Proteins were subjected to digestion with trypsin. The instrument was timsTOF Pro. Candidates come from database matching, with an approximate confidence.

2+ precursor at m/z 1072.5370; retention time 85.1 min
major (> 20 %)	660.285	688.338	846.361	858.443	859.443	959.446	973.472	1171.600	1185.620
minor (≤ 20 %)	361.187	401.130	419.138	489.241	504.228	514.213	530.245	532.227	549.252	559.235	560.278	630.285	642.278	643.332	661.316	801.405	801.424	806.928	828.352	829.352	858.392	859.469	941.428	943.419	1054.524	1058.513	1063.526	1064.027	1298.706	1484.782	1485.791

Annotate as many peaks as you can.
{"361.187": "y3", "401.130": "b4-H2O", "419.138": "b4", "489.241": "y4", "504.228": "a5", "514.213": "b5-H2O", "532.227": "b5", "560.278": "y5", "642.278": "b6-H2O", "660.285": "b6", "688.338": "y6", "801.424": "y7", "806.928": "y14²⁺", "828.352": "b7-H2O", "846.361": "b7", "858.443": "y8", "859.443": "y8 iso1", "941.428": "b8-H2O", "959.446": "b8", "973.472": "y9", "1054.524": "b9-H2O", "1063.526": "p-H2O²⁺", "1064.027": "p-NH3²⁺", "1171.600": "b10", "1185.620": "y11", "1298.706": "y12", "1484.782": "y13", "1485.791": "y13 iso1"}

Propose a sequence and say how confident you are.
TDDSLQWLLVN(deam)GIQAQEGR (confidence 0.99)

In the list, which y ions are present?
y3, y4, y5, y6, y7, y8, y9, y11, y12, y13 and y14.

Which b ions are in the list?
b4, b5, b6, b7, b8 and b10.

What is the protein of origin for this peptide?
Clathrin heavy chain (EDS130_LOCUS16062, A0A814IJC9, Adineta ricciae), residues 158 to 176; the same sequence is also encoded elsewhere (other genes: 3).

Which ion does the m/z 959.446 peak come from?
The ion observed at m/z 959.446 is b8. It represents the first 8 residues (TDDSLQWL), charge 1+.